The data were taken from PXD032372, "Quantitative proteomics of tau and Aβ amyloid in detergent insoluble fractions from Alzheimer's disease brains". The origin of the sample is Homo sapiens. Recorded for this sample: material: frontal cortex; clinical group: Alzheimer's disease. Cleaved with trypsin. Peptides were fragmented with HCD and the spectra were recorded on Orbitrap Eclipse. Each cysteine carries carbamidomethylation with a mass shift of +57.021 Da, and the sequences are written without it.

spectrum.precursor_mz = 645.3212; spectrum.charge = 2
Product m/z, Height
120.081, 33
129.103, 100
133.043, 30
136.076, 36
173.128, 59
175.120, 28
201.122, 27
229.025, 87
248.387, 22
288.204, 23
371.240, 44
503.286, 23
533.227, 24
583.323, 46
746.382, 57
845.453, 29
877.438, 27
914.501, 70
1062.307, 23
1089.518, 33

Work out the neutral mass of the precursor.
The neutral mass is 1288.628 Da, from (m/z − 1.00728) × 2.

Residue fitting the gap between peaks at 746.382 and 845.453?
The residue mass of valine (V) is 99.068, which matches the gap of 99.071.

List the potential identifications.
  SLDEVYPDPVR (99%)

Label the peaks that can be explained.
136.076 (immonium Y) | 173.128 (a2) | 175.120 (y1) | 201.122 (b2) | 371.240 (y3) | 583.323 (y5) | 746.382 (y6) | 845.453 (y7) | 1089.518 (y9)

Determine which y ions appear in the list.
y1, y3, y5, y6, y7 and y9.